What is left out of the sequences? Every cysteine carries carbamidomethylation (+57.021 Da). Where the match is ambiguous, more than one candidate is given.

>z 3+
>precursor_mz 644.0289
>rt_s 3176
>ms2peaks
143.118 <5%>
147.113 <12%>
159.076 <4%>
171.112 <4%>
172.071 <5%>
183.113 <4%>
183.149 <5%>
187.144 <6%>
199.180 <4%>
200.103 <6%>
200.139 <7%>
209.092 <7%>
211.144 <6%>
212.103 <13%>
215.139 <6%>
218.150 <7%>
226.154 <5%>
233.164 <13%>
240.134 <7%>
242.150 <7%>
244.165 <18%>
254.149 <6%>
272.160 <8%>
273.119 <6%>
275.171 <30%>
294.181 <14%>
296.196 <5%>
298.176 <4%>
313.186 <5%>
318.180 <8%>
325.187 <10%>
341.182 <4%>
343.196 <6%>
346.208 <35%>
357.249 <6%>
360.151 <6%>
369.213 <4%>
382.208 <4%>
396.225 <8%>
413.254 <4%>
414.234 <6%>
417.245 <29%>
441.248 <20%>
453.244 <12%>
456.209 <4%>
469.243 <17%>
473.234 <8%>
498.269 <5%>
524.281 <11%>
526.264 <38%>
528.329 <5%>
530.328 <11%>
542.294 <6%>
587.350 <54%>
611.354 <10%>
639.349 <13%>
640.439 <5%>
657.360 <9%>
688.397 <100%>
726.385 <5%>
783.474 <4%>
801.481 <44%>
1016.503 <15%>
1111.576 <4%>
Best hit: EPLFGISTGNIITGLAAGAK [almost certain]
Elemental formula: C87H144N22O27
Calculated mass: 1929.0571 Da
Share of listed intensity explained: 73%
Bond coverage: 11 of 19
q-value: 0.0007
Measured neutral mass: 1929.065 Da
Labelled peaks: 688.397 = y8; 587.350 = y7; 801.481 = y9; 526.264 = b5-H2O; 346.208 = y4; 275.171 = y3; 417.245 = y5; 469.243 = b4-H2O; 1016.503 = b10; 294.181 = y7²⁺; 639.349 = b6-H2O; 147.113 = y1; 530.328 = y6; 657.360 = b6; 318.180 = int(LFG); 272.160 = int(ITG); 218.150 = y2; 200.139 = y2-H2O; 209.092 = b2-H2O; 242.150 = int(GLA); 211.144 = int(PL); 360.151 = int(STGN); 215.139 = int(IT); 254.149 = int(ITG-H2O); 273.119 = int(TGN); 200.103 = int(AAG); 187.144 = int(IT-CO); 343.196 = int(TGLA); 726.385 = b7-H2O; 313.186 = int(GLAA); 172.071 = int(GN); 183.149 = int(PL-CO); 143.118 = int(GI-CO); 159.076 = int(TG); 1111.576 = b11-H2O; 783.474 = y9-H2O; 171.112 = int(GI)

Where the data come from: Conditions of this sample: genotype: wild type. Proteins were subjected to digestion with trypsin. Precursors were fragmented using HCD.